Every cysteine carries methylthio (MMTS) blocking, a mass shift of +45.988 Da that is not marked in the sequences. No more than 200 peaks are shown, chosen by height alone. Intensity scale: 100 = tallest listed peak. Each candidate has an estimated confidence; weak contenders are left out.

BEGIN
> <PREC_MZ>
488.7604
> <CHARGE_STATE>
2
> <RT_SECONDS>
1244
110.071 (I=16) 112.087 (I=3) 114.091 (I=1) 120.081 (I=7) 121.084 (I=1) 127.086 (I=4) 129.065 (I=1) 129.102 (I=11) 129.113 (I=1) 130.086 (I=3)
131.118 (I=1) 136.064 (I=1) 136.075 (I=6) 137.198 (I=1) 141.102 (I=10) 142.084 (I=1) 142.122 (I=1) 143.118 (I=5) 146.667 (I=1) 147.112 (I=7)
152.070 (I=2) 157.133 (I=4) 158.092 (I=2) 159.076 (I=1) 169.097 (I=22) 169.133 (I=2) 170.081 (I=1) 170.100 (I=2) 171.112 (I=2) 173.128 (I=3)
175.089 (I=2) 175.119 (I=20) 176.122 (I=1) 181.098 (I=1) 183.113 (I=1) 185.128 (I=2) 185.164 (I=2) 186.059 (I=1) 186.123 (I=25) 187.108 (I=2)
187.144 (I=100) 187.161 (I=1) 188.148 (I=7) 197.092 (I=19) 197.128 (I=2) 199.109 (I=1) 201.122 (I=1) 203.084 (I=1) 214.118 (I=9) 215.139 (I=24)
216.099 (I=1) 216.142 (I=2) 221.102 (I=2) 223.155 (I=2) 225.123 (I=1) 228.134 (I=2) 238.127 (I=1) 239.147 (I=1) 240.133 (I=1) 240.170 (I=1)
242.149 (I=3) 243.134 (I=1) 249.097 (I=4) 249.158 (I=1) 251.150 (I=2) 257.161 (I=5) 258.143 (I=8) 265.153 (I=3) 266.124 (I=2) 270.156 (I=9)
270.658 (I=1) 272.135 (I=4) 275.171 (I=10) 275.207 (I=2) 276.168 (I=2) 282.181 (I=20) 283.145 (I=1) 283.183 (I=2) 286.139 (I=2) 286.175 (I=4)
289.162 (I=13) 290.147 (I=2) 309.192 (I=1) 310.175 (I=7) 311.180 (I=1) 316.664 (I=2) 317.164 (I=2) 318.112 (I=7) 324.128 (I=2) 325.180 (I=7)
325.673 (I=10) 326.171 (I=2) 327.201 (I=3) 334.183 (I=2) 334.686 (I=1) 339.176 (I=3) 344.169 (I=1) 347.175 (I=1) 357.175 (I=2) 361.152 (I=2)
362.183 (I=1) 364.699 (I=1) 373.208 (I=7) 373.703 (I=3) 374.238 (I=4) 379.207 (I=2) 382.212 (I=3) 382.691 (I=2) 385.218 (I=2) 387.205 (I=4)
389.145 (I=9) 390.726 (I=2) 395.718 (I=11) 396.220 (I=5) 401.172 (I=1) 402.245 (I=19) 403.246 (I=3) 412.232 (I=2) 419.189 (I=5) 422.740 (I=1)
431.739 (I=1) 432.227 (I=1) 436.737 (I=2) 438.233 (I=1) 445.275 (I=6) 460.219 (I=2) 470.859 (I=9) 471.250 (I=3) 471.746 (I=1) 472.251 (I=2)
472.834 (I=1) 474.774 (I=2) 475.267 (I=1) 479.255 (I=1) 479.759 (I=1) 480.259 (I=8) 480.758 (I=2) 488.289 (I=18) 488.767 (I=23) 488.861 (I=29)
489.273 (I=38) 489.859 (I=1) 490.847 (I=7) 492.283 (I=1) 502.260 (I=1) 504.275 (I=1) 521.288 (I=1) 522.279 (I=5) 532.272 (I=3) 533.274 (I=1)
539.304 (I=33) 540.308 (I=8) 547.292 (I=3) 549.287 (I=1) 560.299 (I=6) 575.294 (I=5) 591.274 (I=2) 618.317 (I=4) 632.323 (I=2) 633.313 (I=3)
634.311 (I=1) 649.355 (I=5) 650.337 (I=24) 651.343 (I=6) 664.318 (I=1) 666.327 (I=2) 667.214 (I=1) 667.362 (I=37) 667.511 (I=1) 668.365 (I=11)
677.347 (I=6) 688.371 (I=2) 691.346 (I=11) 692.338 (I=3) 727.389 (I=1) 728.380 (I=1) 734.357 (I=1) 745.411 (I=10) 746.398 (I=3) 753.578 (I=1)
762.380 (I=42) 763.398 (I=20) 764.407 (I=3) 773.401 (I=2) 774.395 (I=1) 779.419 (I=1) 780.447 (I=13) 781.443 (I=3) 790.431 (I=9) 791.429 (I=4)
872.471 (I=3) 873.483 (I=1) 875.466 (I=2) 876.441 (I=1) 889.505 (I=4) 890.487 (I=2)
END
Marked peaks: y1-H2O = 129.10, y1-NH3 = 130.09, y1 = 147.11, a2 = 187.14, a2 isotope = 188.15, b2-H2O = 197.13, b2 = 215.14, b2 isotope = 216.14, y2-H2O = 257.16, y2-NH3 = 258.14, y2 = 275.17, int(DAV) = 286.14, b3 = 286.18, int(AMD) = 318.11, y3 = 374.24, int(AMDA) = 389.15, y8++ = 438.23, y4 = 445.28, y5 = 560.30, y6 = 691.35, y7 = 762.38, y8 = 875.47
Putative peptide: TLAMDAVQK
Chance of being right: 99%
PTMs: none
Molecular formula: C41H73N11O14S
Matched intensity: 25%
Measured neutral mass: 975.506 Da

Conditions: Protease used: trypsin. The peptide ions were fragmented by HCD; the mass spectrometer was Orbitrap Exploris 480.